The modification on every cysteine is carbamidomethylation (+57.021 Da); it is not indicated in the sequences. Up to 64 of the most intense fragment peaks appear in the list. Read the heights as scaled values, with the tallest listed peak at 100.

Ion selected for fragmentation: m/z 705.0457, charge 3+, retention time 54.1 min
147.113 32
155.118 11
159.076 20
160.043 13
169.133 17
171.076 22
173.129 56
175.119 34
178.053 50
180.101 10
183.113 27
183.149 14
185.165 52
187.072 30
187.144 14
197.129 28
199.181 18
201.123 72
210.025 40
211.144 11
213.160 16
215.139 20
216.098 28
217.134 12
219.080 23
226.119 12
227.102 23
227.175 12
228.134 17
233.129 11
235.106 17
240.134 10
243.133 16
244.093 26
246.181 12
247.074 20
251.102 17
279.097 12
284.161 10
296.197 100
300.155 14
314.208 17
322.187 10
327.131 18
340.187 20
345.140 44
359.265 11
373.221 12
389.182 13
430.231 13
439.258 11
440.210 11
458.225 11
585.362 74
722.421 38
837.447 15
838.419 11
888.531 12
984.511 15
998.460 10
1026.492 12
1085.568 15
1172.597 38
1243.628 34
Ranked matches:
* LSLVTGGEIASTFDHPELVK (prob. 99%)
Mods: none
Error: +2.4 ppm
Share of listed intensity explained: 48%
Protein: T-complex protein 1 subunit beta (cct2.S, Q8AVB7)
Residues: 323-342
Species: Xenopus laevis
Order not shown by the fragments: L1-S2, V4-I9, P16-E17
Peaks accounted for: y1+ = 147.113 | y2+ = 246.181 | y3+ = 359.265 | y5+ = 585.362 | y6+ = 722.421 | y7+ = 837.447 | y8+ = 984.511 | y9+ = 1085.568 | y10+ = 1172.597 | y11+ = 1243.628 | b2+ = 201.123 | b3+ = 314.208 | b2-H2O+ = 183.113 | b3-H2O+ = 296.197 | a2+ = 173.129 | internal TGG = 216.098 | internal GGE = 244.093 | internal GEI = 300.155 | internal PEL = 340.187 | internal TGGE = 345.140 | internal PELV = 439.258

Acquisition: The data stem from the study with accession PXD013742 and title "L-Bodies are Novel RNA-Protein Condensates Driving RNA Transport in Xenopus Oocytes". Organism(s): Xenopus laevis. Recorded for this sample: material: oocyte lysate, cross-linked, size-exclusion void-volume fractions; time: stage II oocyte. The sample was digested using trypsin. The instrument in this experiment was Q Exactive.